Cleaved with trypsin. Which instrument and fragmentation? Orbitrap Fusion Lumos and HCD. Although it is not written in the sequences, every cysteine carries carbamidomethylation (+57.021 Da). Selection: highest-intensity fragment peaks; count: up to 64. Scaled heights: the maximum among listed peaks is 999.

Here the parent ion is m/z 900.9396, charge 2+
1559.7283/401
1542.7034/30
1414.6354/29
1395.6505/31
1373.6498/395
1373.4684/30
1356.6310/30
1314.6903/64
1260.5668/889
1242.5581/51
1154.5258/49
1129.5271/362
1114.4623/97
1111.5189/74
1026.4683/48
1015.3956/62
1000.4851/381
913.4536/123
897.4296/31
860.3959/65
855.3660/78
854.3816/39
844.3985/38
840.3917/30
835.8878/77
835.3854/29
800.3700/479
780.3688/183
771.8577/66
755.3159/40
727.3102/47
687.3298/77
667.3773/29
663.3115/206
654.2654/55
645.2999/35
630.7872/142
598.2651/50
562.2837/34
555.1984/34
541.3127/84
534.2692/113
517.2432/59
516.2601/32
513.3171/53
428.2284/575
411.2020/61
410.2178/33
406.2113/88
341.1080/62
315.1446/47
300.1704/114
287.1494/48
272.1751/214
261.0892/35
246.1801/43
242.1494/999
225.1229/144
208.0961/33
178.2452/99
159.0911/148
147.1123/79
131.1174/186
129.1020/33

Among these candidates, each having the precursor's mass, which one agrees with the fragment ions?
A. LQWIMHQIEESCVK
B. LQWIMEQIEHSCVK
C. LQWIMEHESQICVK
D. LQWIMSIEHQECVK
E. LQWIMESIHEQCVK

The peptide is LQWIMESIHEQCVK (E).

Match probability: 0.99
Annotation: 147.11 -> y1; 246.18 -> y2; 406.21 -> y3; 534.27 -> y4; 663.31 -> y5; 800.37 -> y6; 913.45 -> y7; 1000.49 -> y8; 1129.53 -> y9; 1260.57 -> y10; 630.79 -> y10++; 1373.65 -> y11; 687.33 -> y11++; 1559.73 -> y12; 780.37 -> y12++; 844.40 -> y13++; 242.15 -> b2; 428.23 -> b3; 541.31 -> b4; 129.10 -> y1-H2O; 516.26 -> y4-H2O; 517.24 -> y4-NH3; 645.30 -> y5-H2O; 1111.52 -> y9-H2O; 1242.56 -> y10-H2O; 1356.63 -> y11-NH3; 1542.70 -> y12-NH3; 771.86 -> y12-NH3++; 835.39 -> y13-H2O++; 835.89 -> y13-NH3++; 225.12 -> b2-NH3; 410.22 -> b3-H2O; 411.20 -> b3-NH3; 513.32 -> a4; 261.09 -> internal ME; 272.18 -> internal WI-CO; 287.15 -> internal QW-CO; 300.17 -> internal WI; 315.14 -> internal QW; 555.20 -> internal HEQC; 159.09 -> immonium W